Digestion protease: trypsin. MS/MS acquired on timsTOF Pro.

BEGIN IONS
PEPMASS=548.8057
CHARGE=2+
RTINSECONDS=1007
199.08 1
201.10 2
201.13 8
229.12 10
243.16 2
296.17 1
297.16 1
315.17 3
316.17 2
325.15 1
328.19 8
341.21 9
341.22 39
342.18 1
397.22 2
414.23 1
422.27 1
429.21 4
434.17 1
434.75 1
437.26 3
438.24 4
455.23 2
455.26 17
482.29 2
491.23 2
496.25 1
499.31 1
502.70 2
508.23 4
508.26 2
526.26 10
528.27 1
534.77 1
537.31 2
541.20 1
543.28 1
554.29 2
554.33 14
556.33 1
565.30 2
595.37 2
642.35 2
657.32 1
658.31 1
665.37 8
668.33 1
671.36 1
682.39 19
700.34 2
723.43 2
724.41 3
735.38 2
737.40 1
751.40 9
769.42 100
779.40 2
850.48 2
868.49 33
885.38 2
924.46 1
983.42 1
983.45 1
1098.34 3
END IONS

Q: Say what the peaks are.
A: y(3) +PPK at 341.22, y(4) +N at 455.26, y(5) +V at 554.33, y(6) +Q at 682.39, y(7) +S at 769.42, y(8) +V at 868.49, y(8)^2 at 434.75, b(3) +DLV at 328.19, b(5) +SQ at 543.28, b(6) +V at 642.35, y(4)-18 at 437.26, y(4)-17 at 438.24, y(5)-17 at 537.31, y(6)-17 at 665.37, y(8)-18 at 850.48, y(9)-18^2 at 482.29, b(4)-18 at 397.22, a(2) at 201.13, internal VSQ-18 at 297.16, internal VSQ at 315.17, internal QVN at 342.18, internal VSQV at 414.23, internal SQVN at 429.21

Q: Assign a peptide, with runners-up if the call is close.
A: DLVSQVNPPK
Probability: 0.99

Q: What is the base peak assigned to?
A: Ion y(7) is the peak at m/z 769.42: the last 7 residues (SQVNPPK), charge 1+.